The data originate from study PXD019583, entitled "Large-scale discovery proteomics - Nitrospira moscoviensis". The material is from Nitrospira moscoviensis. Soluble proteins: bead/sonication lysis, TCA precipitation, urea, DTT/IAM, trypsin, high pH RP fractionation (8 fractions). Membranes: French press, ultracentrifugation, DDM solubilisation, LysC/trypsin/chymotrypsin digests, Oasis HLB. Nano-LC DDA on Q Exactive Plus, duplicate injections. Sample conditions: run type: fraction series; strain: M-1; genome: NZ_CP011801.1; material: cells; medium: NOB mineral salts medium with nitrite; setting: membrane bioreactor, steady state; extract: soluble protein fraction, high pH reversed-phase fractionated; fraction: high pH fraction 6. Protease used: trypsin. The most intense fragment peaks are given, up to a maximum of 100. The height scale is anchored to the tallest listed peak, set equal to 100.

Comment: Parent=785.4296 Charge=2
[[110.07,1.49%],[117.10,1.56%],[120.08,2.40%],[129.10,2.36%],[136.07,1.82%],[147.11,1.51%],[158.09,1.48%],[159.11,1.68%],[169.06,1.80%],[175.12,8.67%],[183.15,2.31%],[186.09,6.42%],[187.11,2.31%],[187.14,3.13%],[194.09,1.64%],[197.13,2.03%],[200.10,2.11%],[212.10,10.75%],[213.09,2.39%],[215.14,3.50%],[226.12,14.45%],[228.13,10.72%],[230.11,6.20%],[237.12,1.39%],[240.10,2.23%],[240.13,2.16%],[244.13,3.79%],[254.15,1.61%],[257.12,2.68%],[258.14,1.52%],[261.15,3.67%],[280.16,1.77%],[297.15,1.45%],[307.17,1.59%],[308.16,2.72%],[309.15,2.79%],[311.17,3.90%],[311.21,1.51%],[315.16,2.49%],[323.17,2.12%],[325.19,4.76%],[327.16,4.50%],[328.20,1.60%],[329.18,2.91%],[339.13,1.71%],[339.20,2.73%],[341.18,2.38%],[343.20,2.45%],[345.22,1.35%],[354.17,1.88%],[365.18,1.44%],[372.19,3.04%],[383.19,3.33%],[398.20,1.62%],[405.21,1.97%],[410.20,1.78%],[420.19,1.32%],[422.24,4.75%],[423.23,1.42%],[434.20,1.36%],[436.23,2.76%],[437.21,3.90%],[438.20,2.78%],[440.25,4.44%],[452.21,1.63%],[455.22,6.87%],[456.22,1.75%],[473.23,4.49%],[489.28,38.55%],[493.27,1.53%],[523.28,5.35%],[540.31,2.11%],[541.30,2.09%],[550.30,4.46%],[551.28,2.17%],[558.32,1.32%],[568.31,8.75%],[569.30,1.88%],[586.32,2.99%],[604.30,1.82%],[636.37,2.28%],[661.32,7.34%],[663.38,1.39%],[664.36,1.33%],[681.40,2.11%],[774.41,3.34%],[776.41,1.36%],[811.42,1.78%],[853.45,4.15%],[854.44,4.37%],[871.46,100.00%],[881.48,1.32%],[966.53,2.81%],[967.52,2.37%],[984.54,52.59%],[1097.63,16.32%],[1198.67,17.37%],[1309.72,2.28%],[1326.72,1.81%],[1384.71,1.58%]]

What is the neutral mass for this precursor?
1568.845 Da, obtained as 2 × (m/z − 1.00728).

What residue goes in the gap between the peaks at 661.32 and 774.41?
They sit 113.09 apart, and that matches leucine or isoleucine (L/I) (residue mass 113.08).

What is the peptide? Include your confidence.
- GSVQTILPLGDGSGLR - 0.99

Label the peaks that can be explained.
y1-NH3 158.09; internal SV-CO 159.11; y1 175.12; internal SV 187.11; internal TI-CO 187.14; internal TI-H2O 197.13; internal QT-H2O 212.10; internal TI 215.14; b3-H2O 226.12; internal VQ 228.13; internal QT 230.11; internal SGL-H2O 240.13; b3 244.13; internal SGL 258.14; internal SVQ-H2O 297.15; internal VQT-H2O 311.17; internal SVQ 315.16; y3-NH3 328.20; internal VQT 329.18; y3 345.22; b4-H2O 354.17; b4 372.19; internal PLGD 383.19; y9++ 436.23; b5-H2O 455.22; b5 473.23; y5 489.28; y11-H2O++ 540.31; a6 558.32; b6-H2O 568.31; b6 586.32; y6 604.30; y7 661.32; y8 774.41; y9-H2O 853.45; y9-NH3 854.44; y9 871.46; y10-H2O 966.53; y10-NH3 967.52; y10 984.54; y11 1097.63; y12 1198.67; y13 1326.72